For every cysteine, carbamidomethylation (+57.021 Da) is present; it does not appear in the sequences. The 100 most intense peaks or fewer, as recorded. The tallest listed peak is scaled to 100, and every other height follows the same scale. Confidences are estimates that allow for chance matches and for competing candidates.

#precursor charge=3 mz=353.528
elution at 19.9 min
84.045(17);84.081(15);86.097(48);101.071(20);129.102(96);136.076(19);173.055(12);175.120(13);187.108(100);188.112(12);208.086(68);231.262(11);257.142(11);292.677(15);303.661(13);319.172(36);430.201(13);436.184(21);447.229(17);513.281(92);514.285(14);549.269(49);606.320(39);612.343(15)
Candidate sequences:
- LRQDVQSGR: 98%
Chemical formula: C42H75N17O15 | Monoisotopic mass: 1057.5629 Da | Explained intensity: 39%
Assigned peaks: 175.120: y1, 319.172: y3, 447.229: y4, 513.281: b4, 257.142: b4++, 612.343: b5, 430.201: y4-NH3, 84.045: Imm-Q-NH3, 86.097: Imm-L/I, 101.071: Imm-Q, 514.285: b4 iso1

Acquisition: Taxonomy: Burkholderia sp. H5.7(2011). Recorded for this sample: strain: SRS-46; genome: SAMN08567954; material: cells; treatment: uranyl nitrate; dose: 1000 µM uranium; time: 1 day; medium: 4 M medium with 0.04% yeast extract. The protease used was trypsin. The mass spectrometer used for acquisition was Q Exactive.